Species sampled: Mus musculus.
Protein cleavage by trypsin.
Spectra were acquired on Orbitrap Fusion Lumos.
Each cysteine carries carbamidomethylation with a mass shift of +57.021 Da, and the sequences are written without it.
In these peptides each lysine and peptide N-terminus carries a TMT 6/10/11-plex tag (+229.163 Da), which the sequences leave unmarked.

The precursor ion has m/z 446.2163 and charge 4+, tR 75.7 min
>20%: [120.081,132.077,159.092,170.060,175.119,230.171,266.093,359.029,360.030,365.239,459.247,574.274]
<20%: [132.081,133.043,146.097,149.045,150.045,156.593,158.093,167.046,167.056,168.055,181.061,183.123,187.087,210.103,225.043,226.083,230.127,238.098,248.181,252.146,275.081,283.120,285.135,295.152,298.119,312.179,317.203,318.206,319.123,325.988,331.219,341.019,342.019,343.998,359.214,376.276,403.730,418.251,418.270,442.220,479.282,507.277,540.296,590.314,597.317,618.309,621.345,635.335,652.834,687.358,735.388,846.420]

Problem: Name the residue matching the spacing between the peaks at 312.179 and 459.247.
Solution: The interval measures 147.068 and matches phenylalanine (F), residue mass 147.068.

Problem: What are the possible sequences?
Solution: NCWQNYLDFHR, probability 0.98

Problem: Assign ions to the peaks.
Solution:
- y3, 459.247
- y1, 175.119
- immonium W, 159.092
- y4, 574.274
- intact tag, 230.171
- immonium F, 120.081
- y2, 312.179
- y5, 687.358
- y1-NH3, 158.093
- y2-NH3, 295.152
- immonium C(cam), 133.043
- y3²⁺, 230.127
- y2²⁺, 156.593
- y3-NH3, 442.220

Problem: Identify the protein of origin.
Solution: Cytochrome c oxidase subunit 6B1 (Cox6b1, P56391), residues 29 to 39.

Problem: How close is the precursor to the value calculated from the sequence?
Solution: Error in ppm: +3.0 (calculated m/z 446.2149).

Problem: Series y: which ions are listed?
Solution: y1, y2, y3, y4 and y5.